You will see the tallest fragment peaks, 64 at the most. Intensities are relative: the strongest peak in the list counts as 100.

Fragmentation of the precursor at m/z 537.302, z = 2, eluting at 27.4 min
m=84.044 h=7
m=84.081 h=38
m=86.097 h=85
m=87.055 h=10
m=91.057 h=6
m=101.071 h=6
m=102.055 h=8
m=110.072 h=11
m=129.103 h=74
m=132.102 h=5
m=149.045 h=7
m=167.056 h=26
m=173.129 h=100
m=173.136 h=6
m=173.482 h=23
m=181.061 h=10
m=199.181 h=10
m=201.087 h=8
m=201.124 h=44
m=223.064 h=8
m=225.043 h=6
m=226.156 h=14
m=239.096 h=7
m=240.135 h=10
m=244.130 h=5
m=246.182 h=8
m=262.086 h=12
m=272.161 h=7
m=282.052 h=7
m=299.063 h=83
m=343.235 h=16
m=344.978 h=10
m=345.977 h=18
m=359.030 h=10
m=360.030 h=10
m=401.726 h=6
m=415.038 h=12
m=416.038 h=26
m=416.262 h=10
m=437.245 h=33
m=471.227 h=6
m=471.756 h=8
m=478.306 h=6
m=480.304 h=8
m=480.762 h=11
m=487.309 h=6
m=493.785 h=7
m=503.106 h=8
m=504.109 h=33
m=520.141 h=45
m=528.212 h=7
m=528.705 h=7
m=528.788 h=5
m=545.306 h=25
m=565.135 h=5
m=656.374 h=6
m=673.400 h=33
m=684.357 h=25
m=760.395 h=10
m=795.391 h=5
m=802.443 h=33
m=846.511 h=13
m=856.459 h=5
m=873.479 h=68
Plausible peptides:
1. SLAEKERQL: 99%
Modified residues: none
Monoisotopic mass: 1072.5877 Da
Matched intensity: 46%
Bonds covered: 7 of 8
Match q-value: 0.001
Neutral mass: 1072.589 Da
Fragment matches:
132.102  y1
416.262  y3
545.306  y4
673.400  y5
802.443  y6
401.726  y6²⁺
873.479  y7
437.245  y7²⁺
493.785  y8²⁺
201.124  b2
272.161  b3
471.756  b8²⁺
656.374  y5-NH3
856.459  y7-NH3
173.129  a2
528.788  precursor-NH3²⁺
201.087  int(AE)
84.044  imm. E-H2O
84.081  imm. K-NH3
86.097  imm. L/I
101.071  imm. Q
102.055  imm. E

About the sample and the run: The sample was taken from Homo sapiens. Enzyme: none (no digestion step). How were the spectra acquired? On Orbitrap Fusion, using HCD.